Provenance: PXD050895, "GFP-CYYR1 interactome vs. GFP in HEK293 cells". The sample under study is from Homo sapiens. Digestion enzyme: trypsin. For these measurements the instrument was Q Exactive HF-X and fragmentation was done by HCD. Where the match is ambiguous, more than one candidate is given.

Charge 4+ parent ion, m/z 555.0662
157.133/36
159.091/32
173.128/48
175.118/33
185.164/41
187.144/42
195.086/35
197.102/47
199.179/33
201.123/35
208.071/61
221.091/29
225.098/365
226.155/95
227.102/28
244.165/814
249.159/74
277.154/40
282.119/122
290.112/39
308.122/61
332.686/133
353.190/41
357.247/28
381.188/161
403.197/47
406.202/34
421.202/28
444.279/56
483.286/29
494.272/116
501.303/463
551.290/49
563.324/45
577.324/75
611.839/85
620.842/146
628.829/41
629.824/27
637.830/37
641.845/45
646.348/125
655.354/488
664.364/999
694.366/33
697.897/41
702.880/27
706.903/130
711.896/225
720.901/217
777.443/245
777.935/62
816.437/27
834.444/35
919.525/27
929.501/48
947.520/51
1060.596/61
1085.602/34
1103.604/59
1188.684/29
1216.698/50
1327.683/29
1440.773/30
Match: SHGVLGLYRGLSSLLYGSIPK [99%]
Error: +1.8 ppm
Intensity explained: 81%
Bond coverage: 14 of 20
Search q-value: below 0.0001
From protein: Tricarboxylate transport protein, mitochondrial (SLC25A1, P53007)
Protein positions: 77-97
Species: Homo sapiens
Neutral mass: 2216.236 Da
Stretches of unproven order: S1-H2, Y8-L11, S13-L14, P20-K21
Identified fragments: 664.364 -> y6, 244.165 -> y2, 655.354 -> b13-H2O(2+), 501.303 -> y5, 225.098 -> b2, 777.443 -> y7, 711.896 -> b14-H2O(2+), 720.901 -> b14(2+), 381.188 -> b4, 620.842 -> b12(2+), 332.686 -> b7(2+), 646.348 -> y6-H2O, 282.119 -> b3, 494.272 -> b5, 226.155 -> y2-H2O, 611.839 -> b12-H2O(2+), 577.324 -> b11(2+), 249.159 -> int(LY-CO), 308.122 -> int(YGS), 444.279 -> y4, 1216.698 -> y12-H2O, 551.290 -> b6, 173.128 -> int(LS-CO), 197.102 -> a2, 353.190 -> a4, 277.154 -> int(LY), 290.112 -> int(YGS-H2O), 201.123 -> int(LS), 195.086 -> int(HG), 1440.773 -> b14, 483.286 -> y5-H2O, 221.091 -> int(YG), 357.247 -> y3